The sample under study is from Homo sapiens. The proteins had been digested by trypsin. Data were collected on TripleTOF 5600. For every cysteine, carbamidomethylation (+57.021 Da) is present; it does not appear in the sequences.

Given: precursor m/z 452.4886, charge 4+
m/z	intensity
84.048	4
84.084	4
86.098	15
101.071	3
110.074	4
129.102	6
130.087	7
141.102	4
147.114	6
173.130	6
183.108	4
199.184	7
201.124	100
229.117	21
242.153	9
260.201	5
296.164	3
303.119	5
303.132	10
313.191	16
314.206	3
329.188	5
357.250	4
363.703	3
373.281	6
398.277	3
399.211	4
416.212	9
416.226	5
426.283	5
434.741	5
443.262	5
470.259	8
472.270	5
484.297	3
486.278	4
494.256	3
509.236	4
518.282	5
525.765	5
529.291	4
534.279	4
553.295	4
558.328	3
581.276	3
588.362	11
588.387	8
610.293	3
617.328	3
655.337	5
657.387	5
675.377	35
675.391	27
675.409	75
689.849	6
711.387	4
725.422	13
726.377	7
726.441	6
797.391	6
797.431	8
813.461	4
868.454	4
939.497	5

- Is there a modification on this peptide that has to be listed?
  The answer is no.

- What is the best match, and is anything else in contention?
  LQALANEQAAAAHELEK, 99%

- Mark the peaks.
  {"86.098": "Imm-L/I", "101.071": "Imm-Q", "110.074": "Imm-H", "129.102": "y1-H2O", "130.087": "y1-NH3", "147.114": "y1", "242.153": "b2", "296.164": "b3-NH3", "313.191": "b3", "399.211": "y7 2+", "518.282": "y4", "525.765": "y10-NH3 2+", "534.279": "y10 2+", "655.337": "y5", "726.377": "y6", "797.431": "y7", "868.454": "b8", "939.497": "b9"}

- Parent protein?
  Kinectin (KTN1, Q86UP2), residues 654 to 670.

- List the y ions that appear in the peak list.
  y1, y4, y5, y6, y7 and y10.